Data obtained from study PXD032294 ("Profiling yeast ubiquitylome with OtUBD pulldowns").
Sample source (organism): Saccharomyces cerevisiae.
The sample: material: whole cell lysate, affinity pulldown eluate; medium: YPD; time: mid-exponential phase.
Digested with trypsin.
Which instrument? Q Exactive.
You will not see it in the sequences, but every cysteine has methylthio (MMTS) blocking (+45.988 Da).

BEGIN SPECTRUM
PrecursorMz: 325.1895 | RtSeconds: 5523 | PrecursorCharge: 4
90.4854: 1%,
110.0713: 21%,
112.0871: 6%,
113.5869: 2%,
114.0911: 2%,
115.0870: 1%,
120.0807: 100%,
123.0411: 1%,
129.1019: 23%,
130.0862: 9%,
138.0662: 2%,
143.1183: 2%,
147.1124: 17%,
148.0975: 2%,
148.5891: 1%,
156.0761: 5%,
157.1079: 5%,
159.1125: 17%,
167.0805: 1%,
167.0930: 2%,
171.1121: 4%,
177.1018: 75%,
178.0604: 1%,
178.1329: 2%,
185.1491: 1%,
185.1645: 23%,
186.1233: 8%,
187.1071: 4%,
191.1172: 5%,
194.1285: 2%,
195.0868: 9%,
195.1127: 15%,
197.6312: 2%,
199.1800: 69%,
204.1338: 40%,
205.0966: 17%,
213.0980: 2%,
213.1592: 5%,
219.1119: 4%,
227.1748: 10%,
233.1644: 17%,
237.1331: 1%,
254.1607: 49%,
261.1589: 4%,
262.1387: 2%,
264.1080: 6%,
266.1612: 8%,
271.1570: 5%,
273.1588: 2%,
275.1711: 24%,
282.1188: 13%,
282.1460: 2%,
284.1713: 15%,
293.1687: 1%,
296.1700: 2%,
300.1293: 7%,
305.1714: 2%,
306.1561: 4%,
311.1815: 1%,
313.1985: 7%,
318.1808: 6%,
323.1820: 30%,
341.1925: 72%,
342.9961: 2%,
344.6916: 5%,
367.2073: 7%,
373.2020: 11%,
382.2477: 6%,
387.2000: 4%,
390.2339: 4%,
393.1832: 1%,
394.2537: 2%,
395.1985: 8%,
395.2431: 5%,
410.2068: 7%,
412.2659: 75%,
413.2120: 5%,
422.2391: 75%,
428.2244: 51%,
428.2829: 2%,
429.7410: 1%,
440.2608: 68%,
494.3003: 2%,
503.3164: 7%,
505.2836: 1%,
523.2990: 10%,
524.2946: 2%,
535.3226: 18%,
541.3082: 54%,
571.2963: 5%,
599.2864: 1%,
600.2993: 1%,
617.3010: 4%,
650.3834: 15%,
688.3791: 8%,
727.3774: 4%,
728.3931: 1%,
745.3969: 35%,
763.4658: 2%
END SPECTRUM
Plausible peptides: {"RPSVIGFLSGHK": "99%"}
Calculated mass: 1296.7303 Da
Precursor mass error: -1.0 ppm
Explained intensity: 68%
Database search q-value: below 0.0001
From protein: Protein ECM21 (ECM21, P38167)
Precursor neutral mass: 1296.729 Da
Stretches of unproven order: R1-P2, S9-G10
Peak identities:
110.0713 immonium H
112.0871 immonium R-17
120.0807 immonium F
129.1019 y1-18
130.0862 y1-17
143.1183 int IG-28
147.1124 y1
159.1125 int SV-28
167.0930 int GH-28
171.1121 int IG
177.1018 int GF-28
185.1645 int VI-28
187.1071 int SV
195.0868 int GH
205.0966 int GF
213.1592 int VI
233.1644 int FL-28
237.1331 b2-17
254.1607 b2
261.1589 int FL
264.1080 int SGH-18
266.1612 y2-18
271.1570 y5^2+
282.1188 int SGH
284.1713 y2
313.1985 a3
318.1808 int IGF
323.1820 b3-18
341.1925 b3
344.6916 y6^2+
373.2020 y7^2+
412.2659 a4
428.2244 y4
429.7410 y8^2+
440.2608 b4
523.2990 y5-18
541.3082 y5
688.3791 y6
745.3969 y7